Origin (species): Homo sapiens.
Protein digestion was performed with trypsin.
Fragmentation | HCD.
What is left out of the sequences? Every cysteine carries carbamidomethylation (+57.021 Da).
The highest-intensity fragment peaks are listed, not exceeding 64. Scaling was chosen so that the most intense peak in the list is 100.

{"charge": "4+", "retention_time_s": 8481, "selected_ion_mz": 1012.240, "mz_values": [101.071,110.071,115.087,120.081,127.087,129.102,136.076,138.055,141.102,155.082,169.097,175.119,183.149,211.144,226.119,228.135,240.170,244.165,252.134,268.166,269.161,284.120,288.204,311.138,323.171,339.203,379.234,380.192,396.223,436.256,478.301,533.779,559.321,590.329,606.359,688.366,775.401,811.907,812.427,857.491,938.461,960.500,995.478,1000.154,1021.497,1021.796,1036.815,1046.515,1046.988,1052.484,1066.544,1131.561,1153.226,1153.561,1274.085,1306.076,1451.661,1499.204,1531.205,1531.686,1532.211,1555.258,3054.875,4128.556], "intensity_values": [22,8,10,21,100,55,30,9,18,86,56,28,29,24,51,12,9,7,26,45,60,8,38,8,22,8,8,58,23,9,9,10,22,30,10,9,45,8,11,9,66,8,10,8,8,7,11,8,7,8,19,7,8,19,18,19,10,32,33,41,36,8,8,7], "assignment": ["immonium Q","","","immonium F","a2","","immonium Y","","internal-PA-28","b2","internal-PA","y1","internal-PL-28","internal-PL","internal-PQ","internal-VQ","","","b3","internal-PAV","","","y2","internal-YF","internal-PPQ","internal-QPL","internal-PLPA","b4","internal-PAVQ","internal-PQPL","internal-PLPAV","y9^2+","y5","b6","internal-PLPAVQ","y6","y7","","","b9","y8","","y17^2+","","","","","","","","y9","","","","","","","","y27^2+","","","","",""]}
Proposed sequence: GPPQPLPAVQPSGPINM[Oxidation]EETRPEGSYFSKYSEAAELR - 0.90
PTMs: oxidation on M17 | Formula: C178H273N47O59S | Calculated monoisotopic mass: 4044.9527 Da | Backbone bonds with an ion: 14 of 36 | Precursor neutral mass: 4044.931 Da | Order taken from the database: G1-P2, P5-L6, P7-V9, P11-T20, R21-S28, A33-E35